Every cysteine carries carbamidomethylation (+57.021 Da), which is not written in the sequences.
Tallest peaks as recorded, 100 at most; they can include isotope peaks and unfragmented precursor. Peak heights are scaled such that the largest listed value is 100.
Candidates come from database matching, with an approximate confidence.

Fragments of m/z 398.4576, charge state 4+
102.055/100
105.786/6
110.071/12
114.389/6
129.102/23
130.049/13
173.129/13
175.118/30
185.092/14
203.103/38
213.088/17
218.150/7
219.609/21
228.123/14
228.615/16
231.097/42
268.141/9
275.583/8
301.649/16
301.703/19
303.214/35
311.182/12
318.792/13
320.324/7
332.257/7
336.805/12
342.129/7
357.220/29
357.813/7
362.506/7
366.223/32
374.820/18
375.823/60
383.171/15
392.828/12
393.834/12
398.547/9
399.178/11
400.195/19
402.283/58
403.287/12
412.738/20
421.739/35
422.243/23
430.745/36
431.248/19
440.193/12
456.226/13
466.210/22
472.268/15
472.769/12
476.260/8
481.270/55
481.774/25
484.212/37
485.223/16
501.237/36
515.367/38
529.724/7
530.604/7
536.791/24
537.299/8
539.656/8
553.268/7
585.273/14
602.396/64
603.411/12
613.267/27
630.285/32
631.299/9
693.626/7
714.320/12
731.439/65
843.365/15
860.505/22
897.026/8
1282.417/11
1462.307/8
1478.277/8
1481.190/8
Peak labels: y1 = 175.118, y2 = 303.214, y3 = 402.283, y4 = 515.367, y5 = 602.396, y5(2+) = 301.703, y6 = 731.439, y6(2+) = 366.223, y7(2+) = 430.745, y8(2+) = 481.270, b3 = 400.195, b4 = 501.237, b5 = 630.285, y6-H2O(2+) = 357.220, y7-H2O(2+) = 421.739, y8-H2O(2+) = 472.268, y9-H2O(2+) = 536.791, b2-NH3 = 268.141, b3-NH3 = 383.171, b4-NH3 = 484.212, b9-H2O(2+) = 529.724, TE-CO internal = 203.103, TE-H2O internal = 213.088, TE internal = 231.097, imm(E) = 102.055, y3+i = 403.287, y7-H2O(2+)+i = 422.243, y7(2+)+i = 431.248, y8-H2O(2+)+i = 472.769, y8(2+)+i = 481.774
Likeliest peptide: QRN(deam)TETEESLVKR
Assignment confidence: 90%
Close rivals: Q(deam)RNTETEESLVKR 5%
Modified residues: deamidation on N3
Calculated monoisotopic mass: 1589.8009 Da
Error: +0.2 ppm
Bonds covered: 10 of 12
Source protein: Guanylate kinase (GUK1, Q16774)
Location: 136-148

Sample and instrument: The material is from Homo sapiens. For digestion, trypsin was used. Ions fragmented via HCD.